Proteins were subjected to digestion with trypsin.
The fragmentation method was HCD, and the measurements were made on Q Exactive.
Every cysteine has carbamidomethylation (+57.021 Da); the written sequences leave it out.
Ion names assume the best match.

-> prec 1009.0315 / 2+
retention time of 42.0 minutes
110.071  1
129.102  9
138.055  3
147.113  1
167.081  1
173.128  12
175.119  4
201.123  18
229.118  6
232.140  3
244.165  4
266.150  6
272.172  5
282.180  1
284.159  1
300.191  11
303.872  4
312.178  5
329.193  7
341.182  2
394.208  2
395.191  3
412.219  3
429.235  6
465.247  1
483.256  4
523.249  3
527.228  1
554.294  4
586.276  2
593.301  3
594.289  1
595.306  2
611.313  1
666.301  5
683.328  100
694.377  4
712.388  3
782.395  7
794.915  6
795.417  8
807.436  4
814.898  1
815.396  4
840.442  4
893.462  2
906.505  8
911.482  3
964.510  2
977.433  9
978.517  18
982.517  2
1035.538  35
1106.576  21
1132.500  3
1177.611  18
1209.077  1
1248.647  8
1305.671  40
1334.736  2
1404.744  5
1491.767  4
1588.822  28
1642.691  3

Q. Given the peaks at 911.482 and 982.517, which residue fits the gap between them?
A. Subtraction gives 71.035, which matches the residue mass of alanine (A) (71.037).

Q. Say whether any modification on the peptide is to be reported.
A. Yes. Modification entry: deamidation on Q4.

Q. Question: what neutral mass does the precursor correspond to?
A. The expression (m/z − 1.00728) × 2 evaluates to 2016.048 Da.

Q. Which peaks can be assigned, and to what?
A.
y(1) +R	175.119
y(2) +G	232.140
y(3) +P	329.193
y(5) +PC	586.276
y(6) +P	683.328
y(7) +V	782.395
y(9) +PV	978.517
y(10) +G	1035.538
y(11) +A	1106.576
y(12) +A	1177.611
y(13) +A	1248.647
y(14) +G	1305.671
y(15) +V	1404.744
y(16) +S	1491.767
y(17) +P	1588.822
y(17)^2	794.915
b(2) +TV	201.123
b(3) +V	300.191
b(4) +Q[+0.9840]	429.235
b(7) +PSV	712.388
b(9) +GA	840.442
b(10) +A	911.482
b(11) +A	982.517
b(15)	1334.736
y(6)-17	666.301
b(3)-18	282.180
b(6)-18	595.306
b(7)-18	694.377
b(11)-18	964.510
a(2)	173.128
VQ[+0.9840] internal	229.118
PSV-18 internal	266.150
PSV internal	284.159
PSVG internal	341.182
PSVGA internal	412.219
PSVGAA internal	483.256
y(17)^2 M+1	795.417

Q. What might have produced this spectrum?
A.
1) TVVQ[+0.9840]PSVGAAAGPVVPPCPGR: 0.99